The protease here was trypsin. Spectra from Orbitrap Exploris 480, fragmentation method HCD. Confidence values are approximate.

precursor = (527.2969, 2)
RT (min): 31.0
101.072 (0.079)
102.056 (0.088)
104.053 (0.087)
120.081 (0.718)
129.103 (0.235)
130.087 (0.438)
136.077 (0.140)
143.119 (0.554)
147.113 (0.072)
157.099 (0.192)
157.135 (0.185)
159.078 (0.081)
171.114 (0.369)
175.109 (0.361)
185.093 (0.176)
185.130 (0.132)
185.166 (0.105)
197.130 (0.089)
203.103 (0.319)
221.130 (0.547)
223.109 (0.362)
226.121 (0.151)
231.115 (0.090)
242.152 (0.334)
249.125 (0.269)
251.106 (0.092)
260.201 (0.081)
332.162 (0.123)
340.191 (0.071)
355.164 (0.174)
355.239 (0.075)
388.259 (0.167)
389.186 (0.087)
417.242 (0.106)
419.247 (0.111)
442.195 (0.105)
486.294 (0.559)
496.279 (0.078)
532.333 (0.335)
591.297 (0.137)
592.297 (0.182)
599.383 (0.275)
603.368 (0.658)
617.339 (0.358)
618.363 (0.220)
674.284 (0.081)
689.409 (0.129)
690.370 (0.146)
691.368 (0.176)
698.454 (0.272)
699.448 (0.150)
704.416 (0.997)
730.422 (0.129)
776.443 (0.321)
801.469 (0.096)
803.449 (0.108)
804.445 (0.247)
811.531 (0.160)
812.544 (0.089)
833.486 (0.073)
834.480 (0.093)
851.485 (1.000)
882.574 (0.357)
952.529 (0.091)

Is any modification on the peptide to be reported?
No modification to report.

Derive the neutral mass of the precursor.
1052.579 Da, where the mass equals 2 times (m/z − 1.00728).

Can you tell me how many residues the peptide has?
A total of 9 residues.

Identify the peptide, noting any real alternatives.
1) TTFTALMLR | 0.99

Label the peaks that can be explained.
104.053 → M immonium
120.081 → F immonium
175.109 → a(2)
185.093 → b(2)-18
203.103 → b(2)
332.162 → b(3)-18
417.242 → y(7)-18^2+
419.247 → y(3)
532.333 → y(4)
603.368 → y(5)
617.339 → b(6)-18
704.416 → y(6)
833.486 → y(7)-18
851.485 → y(7)
952.529 → y(8)
Likely also present: AVALVLPELK (2+), giving y(1) 147.113, b(2) 171.114, b(3) 242.152, y(2) 260.201, b(4) 355.239, y(4) 486.294, y(5) 599.383, y(7) 811.531, y(8) 882.574